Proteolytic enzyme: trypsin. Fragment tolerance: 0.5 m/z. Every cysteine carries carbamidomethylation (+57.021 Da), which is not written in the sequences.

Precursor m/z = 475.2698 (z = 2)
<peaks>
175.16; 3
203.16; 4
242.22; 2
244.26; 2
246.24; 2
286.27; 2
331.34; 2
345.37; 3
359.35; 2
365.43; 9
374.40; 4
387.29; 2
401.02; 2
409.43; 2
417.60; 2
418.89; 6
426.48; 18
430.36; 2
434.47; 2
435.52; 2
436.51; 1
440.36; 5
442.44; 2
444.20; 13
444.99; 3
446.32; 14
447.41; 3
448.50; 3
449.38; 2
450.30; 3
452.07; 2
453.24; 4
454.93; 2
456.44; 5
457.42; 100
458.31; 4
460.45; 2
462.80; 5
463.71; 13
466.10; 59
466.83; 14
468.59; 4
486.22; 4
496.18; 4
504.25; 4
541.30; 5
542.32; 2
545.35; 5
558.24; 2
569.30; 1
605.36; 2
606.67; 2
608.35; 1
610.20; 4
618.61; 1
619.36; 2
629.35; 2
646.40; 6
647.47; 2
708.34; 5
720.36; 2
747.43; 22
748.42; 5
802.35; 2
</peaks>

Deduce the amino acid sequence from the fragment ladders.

The precursor appears at m/z 475.2698 with charge 2+; its neutral mass is 948.525 Da.

y ions in order from the C-terminus, measured from water plus a proton (19.018):
y2 246.24: +227.22 = a gap that could be A + R, or K/Q + V, or L/I + N
y3 345.37: +99.13 = V
y4 446.32: +100.95 = T
y5 545.35: +99.03 = V
y6 646.40: +101.05 = T
y7 747.43: +101.03 = T
Beyond the last y ion, up to the whole peptide (MH+): 202.10 = a gap that could be A + M, or D + S, or T + T

b ladder from the N-terminus, baseline proton = 1.007:
b2 203.16: +202.15 = a gap that could be A + M, or D + S, or T + T
b? 504.25: +301.09 = a gap that could be D + W
b? 605.36: +101.11 = T
Final b -> MH+ less water: 326.16 = perhaps Y + Y

From these steps alone: [202.15]TTVTV[227.22].

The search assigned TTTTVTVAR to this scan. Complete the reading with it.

TT accounts for the 202.15 gap (calc. 202.095).
AR accounts for the 227.22 gap (calc. 227.138).
Whole peptide: calculated 948.524 Da, measured 948.525.

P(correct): 99%
Peaks accounted for: 466.10 -> precursor-H2O++ | 747.43 -> y7 | 446.32 -> y4 | 365.43 -> y7-H2O++ | 646.40 -> y6 | 545.35 -> y5 | 748.42 -> y7 13C | 203.16 -> b2 | 486.22 -> b5-H2O | 504.25 -> b5 | 447.41 -> y4 13C | 345.37 -> y3 | 387.29 -> b4-H2O | 246.24 -> y2 | 605.36 -> b6 | 647.47 -> y6 13C